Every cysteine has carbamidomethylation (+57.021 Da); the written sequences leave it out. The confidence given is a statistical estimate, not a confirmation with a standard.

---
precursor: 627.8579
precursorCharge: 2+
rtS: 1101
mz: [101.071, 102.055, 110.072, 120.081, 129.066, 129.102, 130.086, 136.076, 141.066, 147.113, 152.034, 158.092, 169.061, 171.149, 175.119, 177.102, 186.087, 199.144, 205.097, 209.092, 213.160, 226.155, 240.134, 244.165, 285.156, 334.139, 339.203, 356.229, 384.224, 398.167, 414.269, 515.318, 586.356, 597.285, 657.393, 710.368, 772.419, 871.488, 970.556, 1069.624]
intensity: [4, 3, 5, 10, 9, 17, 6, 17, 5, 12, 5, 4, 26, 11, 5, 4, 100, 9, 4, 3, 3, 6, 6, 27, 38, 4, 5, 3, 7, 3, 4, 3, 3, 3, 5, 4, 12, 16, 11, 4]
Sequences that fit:
1) GQVVVDAATGLPK (confidence 99%)
Cleavages seen: 10 of 12
Measured neutral mass: 1253.701 Da
Order not fixed by the main ion series: G1-Q2, G10-L11
Ion assignments: 101.071 = immonium Q; 129.102 = y1-H2O+; 130.086 = y1-NH3+; 147.113 = y1+; 158.092 = a2+; 169.061 = b2-NH3+; 171.149 = int. VV-CO; 186.087 = b2+; 199.144 = int. VV; 226.155 = y2-H2O+; 244.165 = y2+; 285.156 = b3+; 356.229 = a4+; 384.224 = b4+; 414.269 = y4+; 515.318 = y5+; 586.356 = y6+; 657.393 = y7+; 772.419 = y8+; 871.488 = y9+; 970.556 = y10+; 1069.624 = y11+

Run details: Digestion protease: trypsin. MS2 spectra: HCD, acquired on Q Exactive.